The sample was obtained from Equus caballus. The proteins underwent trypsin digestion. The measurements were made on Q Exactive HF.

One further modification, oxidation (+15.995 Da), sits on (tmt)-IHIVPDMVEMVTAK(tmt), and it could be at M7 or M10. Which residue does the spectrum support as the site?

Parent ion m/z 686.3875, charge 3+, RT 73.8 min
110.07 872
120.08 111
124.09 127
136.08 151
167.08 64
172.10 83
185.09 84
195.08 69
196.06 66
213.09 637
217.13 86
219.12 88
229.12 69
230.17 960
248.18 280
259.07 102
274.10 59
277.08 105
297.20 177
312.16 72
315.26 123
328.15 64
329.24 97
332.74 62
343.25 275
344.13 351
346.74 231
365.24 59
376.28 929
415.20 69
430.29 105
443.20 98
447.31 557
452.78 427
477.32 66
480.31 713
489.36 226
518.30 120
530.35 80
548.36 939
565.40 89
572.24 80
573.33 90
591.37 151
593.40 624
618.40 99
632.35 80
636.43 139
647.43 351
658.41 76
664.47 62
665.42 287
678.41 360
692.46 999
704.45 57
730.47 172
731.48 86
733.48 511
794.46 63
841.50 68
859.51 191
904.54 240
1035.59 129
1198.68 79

Take b7^2+ at 518.30, b9^2+ at 632.35 and b7 at 1035.59: this evidence fits M10 and not M7. The site is M10, and the peptide is written (tmt)-IHIVPDMVEM(ox)VTAK(tmt).

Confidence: 99%
Matched peaks: H immonium at 110.07; int PD-CO at 185.09; int PD at 213.09; int VE at 229.12; tag ion at 230.17; int EM(ox)-H2O at 259.07; int EM(ox) at 277.08; b3^2+ at 297.20; int VPD at 312.16; a1 at 315.26; b1 at 343.25; int PDM at 344.13; b4^2+ at 346.74; y1 at 376.28; y2-NH3 at 430.29; int VPDM at 443.20; y2 at 447.31; b6^2+ at 452.78; b2 at 480.31; b7^2+ at 518.30; y3-H2O at 530.35; y3 at 548.36; a3 at 565.40; int PDMVE at 572.24; b3 at 593.40; b9^2+ at 632.35; y4 at 647.43; a4 at 664.47; b4 at 692.46; y5-CH4SO at 730.47; y5 at 794.46; y6-CH4SO at 859.51; b6 at 904.54; b7 at 1035.59